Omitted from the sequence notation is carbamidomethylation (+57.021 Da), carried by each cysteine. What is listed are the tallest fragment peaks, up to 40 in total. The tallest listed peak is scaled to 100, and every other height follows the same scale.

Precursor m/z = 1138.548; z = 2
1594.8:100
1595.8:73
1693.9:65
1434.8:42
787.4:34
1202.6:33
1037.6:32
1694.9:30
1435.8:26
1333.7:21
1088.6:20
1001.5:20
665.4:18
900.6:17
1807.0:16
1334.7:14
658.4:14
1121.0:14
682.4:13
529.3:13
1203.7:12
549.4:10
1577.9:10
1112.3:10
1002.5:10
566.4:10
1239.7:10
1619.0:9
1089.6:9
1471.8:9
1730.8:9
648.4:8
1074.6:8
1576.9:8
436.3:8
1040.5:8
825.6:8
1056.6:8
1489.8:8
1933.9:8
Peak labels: y5+ = 529.3, y6+ +E = 658.4, y7+ +E = 787.4, y8+ +I = 900.6, y9+ +T = 1001.5, y10+ +S = 1088.6, y11+ +N = 1202.6, y12+ +M = 1333.7, y13+ +T = 1434.8, y14+ +C = 1594.8, y15+ +V = 1693.9, y16+ +L = 1807.0, b7+ = 682.4, b10+ +CTM = 1074.6, b14+ = 1489.8, b15+ +E = 1619.0, b18+ +EGE = 1933.9, y14-H2O+ = 1576.9, b6-NH3+ = 566.4, b7-NH3+ = 665.4, b8-NH3+ = 825.6, b10-H2O+ = 1056.6, b14-H2O+ = 1471.8, b16-NH3+ = 1730.8, y9+ iso1 = 1002.5, y10+ iso1 = 1089.6, y11+ iso1 = 1203.7, y12+ iso1 = 1334.7, y13+ iso1 = 1435.8, y14+ iso1 = 1595.8, y15+ iso1 = 1694.9
Candidate: LGANNLVCTMNSTIEEGEVPK
Confidence: 0.99
Matched intensity: 86% | Bonds covered: 13 of 20 | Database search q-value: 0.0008 | Protein: Peptidase M20/M25/M40 family protein (NWMN_1418, A0A0H3K8A2) | Species: Staphylococcus aureus

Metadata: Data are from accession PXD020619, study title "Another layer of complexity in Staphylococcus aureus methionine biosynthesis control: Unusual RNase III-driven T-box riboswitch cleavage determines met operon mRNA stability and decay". Source organism: Staphylococcus aureus subsp. aureus str. Newman. The sample: strain: Newman; material: cells; medium: chemically defined medium without methionine; treatment: methionine addition after methionine deprivation; dose: 10 mM methionine. The digest was prepared with trypsin. Fragment tolerance: 0.5 m/z.